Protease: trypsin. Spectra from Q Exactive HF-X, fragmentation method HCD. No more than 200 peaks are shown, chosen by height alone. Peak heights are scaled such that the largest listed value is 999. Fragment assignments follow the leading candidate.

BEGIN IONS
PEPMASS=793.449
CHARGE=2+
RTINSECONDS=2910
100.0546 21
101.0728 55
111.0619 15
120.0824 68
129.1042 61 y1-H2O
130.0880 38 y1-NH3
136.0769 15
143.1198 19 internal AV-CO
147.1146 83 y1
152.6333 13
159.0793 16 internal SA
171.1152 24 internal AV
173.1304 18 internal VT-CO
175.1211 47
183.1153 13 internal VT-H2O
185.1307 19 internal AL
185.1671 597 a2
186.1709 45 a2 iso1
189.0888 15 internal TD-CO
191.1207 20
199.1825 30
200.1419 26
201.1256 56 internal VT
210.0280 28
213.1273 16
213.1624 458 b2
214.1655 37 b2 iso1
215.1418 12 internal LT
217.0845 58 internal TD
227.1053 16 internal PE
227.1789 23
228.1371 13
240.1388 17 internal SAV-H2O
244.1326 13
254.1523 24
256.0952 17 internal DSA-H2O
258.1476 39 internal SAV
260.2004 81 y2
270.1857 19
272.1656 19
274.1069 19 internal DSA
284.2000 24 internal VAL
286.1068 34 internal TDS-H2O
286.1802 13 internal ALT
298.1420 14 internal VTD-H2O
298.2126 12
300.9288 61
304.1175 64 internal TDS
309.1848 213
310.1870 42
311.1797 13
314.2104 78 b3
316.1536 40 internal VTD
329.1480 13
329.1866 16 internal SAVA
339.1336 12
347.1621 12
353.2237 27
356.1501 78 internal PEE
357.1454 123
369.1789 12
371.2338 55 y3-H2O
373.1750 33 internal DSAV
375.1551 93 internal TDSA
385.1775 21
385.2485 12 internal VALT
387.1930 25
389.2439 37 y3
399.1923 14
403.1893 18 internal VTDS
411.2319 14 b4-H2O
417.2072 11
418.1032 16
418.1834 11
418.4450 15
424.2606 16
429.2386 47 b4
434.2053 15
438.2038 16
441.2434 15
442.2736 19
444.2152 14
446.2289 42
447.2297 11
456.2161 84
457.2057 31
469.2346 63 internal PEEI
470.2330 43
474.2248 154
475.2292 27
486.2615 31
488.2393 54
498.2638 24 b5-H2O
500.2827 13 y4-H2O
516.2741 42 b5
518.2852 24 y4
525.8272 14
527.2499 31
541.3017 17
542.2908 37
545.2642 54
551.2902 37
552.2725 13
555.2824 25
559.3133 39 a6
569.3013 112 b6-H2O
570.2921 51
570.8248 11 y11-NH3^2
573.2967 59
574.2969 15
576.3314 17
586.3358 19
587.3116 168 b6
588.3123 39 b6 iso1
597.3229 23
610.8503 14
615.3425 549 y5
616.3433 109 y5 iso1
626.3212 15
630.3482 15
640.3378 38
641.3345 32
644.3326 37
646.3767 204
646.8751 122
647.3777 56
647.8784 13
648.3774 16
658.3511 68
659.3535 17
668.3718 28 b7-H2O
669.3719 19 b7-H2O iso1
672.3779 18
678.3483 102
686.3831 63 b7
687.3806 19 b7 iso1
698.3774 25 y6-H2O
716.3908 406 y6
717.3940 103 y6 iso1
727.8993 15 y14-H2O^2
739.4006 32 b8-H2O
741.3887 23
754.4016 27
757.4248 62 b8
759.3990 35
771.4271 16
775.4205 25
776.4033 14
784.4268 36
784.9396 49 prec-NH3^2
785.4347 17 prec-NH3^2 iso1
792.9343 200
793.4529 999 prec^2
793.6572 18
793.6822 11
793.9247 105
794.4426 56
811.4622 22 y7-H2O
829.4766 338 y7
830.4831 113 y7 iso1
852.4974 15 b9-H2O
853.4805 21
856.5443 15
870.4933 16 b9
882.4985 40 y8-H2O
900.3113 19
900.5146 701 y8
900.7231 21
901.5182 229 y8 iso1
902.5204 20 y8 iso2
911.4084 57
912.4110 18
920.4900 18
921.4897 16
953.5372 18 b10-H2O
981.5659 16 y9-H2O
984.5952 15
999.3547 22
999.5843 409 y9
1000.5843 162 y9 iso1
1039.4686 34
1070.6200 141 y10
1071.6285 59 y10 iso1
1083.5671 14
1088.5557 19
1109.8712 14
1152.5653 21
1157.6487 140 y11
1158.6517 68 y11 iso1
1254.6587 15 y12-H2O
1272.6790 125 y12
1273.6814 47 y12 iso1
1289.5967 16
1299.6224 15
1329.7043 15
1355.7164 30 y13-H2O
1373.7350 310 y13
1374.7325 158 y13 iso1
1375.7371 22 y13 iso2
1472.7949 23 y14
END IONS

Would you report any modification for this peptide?
No, none.

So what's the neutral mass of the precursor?
It comes to 1584.883 Da, via (m/z − 1.00728) × 2.

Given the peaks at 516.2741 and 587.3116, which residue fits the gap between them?
Gap 71.0375: alanine (A), residue mass 71.0371.

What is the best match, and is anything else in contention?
{"IVTDSAVALTPEEIK": "99%"}

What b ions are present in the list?
b2, b3, b4, b5, b6, b7, b8 and b9.

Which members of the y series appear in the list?
y1, y2, y3, y4, y5, y6, y7, y8, y9, y10, y11, y12, y13 and y14.